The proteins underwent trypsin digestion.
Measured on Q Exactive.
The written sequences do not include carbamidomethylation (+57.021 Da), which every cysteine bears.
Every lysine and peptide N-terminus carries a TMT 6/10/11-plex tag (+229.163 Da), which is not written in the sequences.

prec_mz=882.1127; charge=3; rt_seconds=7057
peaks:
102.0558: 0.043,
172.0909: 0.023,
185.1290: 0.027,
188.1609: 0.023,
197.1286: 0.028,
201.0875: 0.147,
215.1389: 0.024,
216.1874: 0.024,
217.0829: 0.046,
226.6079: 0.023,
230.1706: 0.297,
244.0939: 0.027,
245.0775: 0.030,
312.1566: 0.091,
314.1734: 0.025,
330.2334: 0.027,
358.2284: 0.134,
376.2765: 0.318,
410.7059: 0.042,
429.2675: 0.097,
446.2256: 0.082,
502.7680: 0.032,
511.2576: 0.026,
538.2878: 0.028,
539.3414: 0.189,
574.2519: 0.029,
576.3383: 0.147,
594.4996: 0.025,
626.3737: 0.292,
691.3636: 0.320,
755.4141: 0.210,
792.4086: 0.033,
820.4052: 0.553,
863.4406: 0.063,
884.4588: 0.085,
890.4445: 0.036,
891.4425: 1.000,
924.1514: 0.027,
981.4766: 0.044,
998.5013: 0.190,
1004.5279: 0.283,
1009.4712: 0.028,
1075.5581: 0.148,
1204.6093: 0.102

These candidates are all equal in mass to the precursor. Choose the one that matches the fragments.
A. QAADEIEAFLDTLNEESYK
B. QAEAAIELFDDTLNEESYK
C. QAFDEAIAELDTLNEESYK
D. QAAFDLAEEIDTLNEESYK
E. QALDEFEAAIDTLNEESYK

QAFDEAIAELDTLNEESYK, choice C. Matches among the b and y ions: 9 for A, 8 for B, 15 for C, 10 for D and 9 for E.

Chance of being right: 99%
Marked peaks:
mz,ion
376.2765,y1
539.3414,y2
626.3737,y3
755.4141,y4
884.4588,y5
998.5013,y6
358.2284,b1
429.2675,b2
576.3383,b3
691.3636,b4
820.4052,b5
891.4425,b6
1004.5279,b7
1075.5581,b8
1204.6093,b9
981.4766,y6-NH3
330.2334,a1
792.4086,a5
185.1290,int AI
197.1286,int TL-H2O
201.0875,int EA
215.1389,int TL
217.0829,int DT
244.0939,int NE
245.0775,int DE
314.1734,int EAI
102.0558,immonium E
230.1706,intact tag